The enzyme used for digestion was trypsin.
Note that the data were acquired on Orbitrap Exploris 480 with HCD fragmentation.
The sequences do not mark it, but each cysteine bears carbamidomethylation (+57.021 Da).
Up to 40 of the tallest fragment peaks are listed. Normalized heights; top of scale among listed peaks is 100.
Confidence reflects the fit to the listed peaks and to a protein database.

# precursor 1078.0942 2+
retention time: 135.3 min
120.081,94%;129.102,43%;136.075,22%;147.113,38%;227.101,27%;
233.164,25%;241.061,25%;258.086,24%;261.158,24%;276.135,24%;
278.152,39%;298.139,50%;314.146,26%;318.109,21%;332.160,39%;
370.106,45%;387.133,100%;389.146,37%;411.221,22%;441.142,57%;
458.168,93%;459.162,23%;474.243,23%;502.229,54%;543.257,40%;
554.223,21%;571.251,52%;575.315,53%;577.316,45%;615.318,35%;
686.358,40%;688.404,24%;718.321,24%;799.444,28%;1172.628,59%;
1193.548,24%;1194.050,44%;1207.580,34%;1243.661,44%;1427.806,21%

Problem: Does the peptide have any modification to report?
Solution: No, nothing to report.

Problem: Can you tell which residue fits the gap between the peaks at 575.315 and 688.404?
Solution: The interval measures 113.089 and matches leucine or isoleucine (L/I), residue mass 113.084.

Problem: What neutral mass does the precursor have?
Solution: The value is 2154.174 Da, the product of (m/z − 1.00728) and 2.

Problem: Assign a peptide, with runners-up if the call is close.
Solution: MADAIILAIAGGQELLAQTQK [0.99]

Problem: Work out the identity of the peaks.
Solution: y1-H2O 129.10 | y1 147.11 | internal AGGQ 314.15 | b3 318.11 | b4 389.15 | b5 502.23 | y5 575.32 | b6 615.32 | y6 688.40 | b8 799.44 | y11 1172.63 | y12 1243.66 | y14 1427.81